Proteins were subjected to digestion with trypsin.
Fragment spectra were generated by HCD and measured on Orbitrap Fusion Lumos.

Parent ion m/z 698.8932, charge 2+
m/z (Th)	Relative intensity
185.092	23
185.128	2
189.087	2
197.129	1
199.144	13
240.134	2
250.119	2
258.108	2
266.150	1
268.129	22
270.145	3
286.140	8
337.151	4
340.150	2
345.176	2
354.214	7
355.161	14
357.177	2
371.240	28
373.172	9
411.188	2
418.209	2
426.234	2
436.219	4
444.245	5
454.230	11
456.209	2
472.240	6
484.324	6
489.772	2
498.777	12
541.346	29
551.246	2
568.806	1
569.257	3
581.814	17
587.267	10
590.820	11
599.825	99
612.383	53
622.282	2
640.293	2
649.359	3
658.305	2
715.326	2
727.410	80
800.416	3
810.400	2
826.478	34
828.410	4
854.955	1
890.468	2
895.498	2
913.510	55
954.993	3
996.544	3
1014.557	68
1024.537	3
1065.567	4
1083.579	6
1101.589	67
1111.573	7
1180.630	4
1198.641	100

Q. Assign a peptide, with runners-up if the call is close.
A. VVPSTSVDAGLPVR (near certain)

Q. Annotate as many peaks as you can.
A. 371.240 [y3], 484.324 [y4], 541.346 [y5], 612.383 [y6], 727.410 [y7], 826.478 [y8], 913.510 [y9], 1014.557 [y10], 1101.589 [y11], 1198.641 [y12], 599.825 [y12(2+)], 649.359 [y13(2+)], 199.144 [b2], 354.214 [y3-NH3], 895.498 [y9-H2O], 996.544 [y10-H2O], 498.777 [y10-H2O(2+)], 1083.579 [y11-H2O], 1180.630 [y12-H2O], 590.820 [y12-H2O(2+)], 185.092 [internal PS], 189.087 [internal ST], 197.129 [internal VP], 268.129 [internal PST-H2O], 286.140 [internal PST], 357.177 [internal DAGL], 373.172 [internal PSTS], 472.240 [internal PSTSV], 587.267 [internal PSTSVD]

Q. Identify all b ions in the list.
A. b2.

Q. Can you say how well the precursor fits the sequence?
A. By calculation the m/z is 698.8934, which means an error of -0.2 ppm.